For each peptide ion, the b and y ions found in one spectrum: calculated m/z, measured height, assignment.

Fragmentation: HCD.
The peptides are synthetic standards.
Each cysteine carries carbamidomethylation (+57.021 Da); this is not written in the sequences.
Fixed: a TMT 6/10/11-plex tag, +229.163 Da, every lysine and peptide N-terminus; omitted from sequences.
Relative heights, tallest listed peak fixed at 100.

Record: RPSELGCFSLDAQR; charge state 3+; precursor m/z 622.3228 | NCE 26
#1 (175.119,14) = y_1
#2 (193.639,2) = b_1 2+
#3 (303.178,1) = y_2
#4 (350.203,10) = b_4 2+
#5 (374.215,54) = y_3
#6 (386.271,2) = b_1
#7 (406.745,6) = b_5 2+
#8 (418.717,2) = y_7 2+
#9 (435.256,5) = b_6 2+
#10 (489.242,9) = y_4
#11 (515.271,14) = b_7 2+
#12 (588.805,14) = b_8 2+
#13 (602.326,8) = y_5
#14 (632.321,10) = b_9 2+
#15 (688.863,8) = b_10 2+
#16 (689.358,22) = y_6
#17 (699.399,2) = b_4
#18 (746.377,100) = b_11 2+
#19 (781.895,9) = b_12 2+
#20 (836.426,11) = y_7
#21 (845.925,13) = b_13 2+
#22 (996.457,2) = y_8
#23 (1029.535,1) = b_7
#24 (1053.478,5) = y_9
#25 (1166.562,3) = y_10

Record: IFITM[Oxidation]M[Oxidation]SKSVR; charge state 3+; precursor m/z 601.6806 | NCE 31
#1 (175.119,100) = y_1
#2 (343.254,67) = b_1
#3 (490.323,33) = b_2
#4 (603.407,33) = b_3

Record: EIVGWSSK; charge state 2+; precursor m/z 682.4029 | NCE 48
#1 (359.213,100) = b_1
#2 (376.276,12) = y_1
#3 (463.308,12) = y_2
#4 (472.297,40) = b_2
#5 (550.340,15) = y_3
#6 (571.365,16) = b_3
#7 (628.387,17) = b_4
#8 (736.419,5) = y_4
#9 (793.441,10) = y_5
#10 (814.466,2) = b_5
#11 (892.509,6) = y_6
#12 (901.498,1) = b_6
#13 (1005.593,1) = y_7

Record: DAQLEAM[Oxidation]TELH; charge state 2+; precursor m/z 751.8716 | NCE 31
#1 (156.077,100) = y_1
#2 (269.161,30) = y_2
#3 (345.197,7) = b_1
#4 (398.203,5) = y_3
#5 (416.234,4) = b_2
#6 (499.251,6) = y_4
#7 (544.293,15) = b_3
#8 (646.286,1) = y_5
#9 (657.377,12) = b_4
#10 (717.324,3) = y_6
#11 (786.419,23) = b_5
#12 (857.457,19) = b_6
#13 (1004.492,6) = b_7
#14 (1105.540,3) = b_8
#15 (1234.582,12) = b_9
#16 (1347.666,11) = b_10

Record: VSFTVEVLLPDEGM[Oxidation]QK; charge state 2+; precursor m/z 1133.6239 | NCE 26
#1 (329.239,6) = b_1
#2 (376.276,5) = y_1
#3 (416.271,3) = b_2
#4 (563.339,4) = b_3
#5 (664.387,7) = b_4
#6 (708.391,5) = y_4
#7 (763.455,12) = b_5
#8 (837.434,12) = y_5
#9 (892.498,19) = b_6
#10 (952.461,2) = y_6
#11 (991.566,32) = b_7
#12 (1049.513,100) = y_7
#13 (1104.650,57) = b_8
#14 (1162.598,34) = y_8
#15 (1217.734,87) = b_9
#16 (1275.682,23) = y_9
#17 (1374.750,10) = y_10
#18 (1429.814,8) = b_11
#19 (1503.793,11) = y_11
#20 (1558.857,3) = b_12
#21 (1602.861,5) = y_12
#22 (1703.909,5) = y_13
#23 (1938.009,4) = y_15

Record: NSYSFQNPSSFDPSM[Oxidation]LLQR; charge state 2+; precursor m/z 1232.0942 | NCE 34
#1 (175.119,15) = y_1
#2 (303.178,6) = y_2
#3 (344.213,19) = b_1
#4 (416.262,6) = y_3
#5 (431.245,19) = b_2
#6 (529.346,6) = y_4
#7 (594.308,26) = b_3
#8 (681.341,28) = b_4
#9 (828.409,21) = b_5
#10 (860.466,100) = y_7
#11 (956.468,38) = b_6
#12 (975.493,6) = y_8
#13 (1070.510,57) = b_7
#14 (1209.593,4) = y_10
#15 (1254.595,4) = b_9
#16 (1341.627,4) = b_10
#17 (1393.678,11) = y_12
#18 (1488.696,2) = b_11
#19 (1507.721,2) = y_13
#20 (1603.723,38) = b_12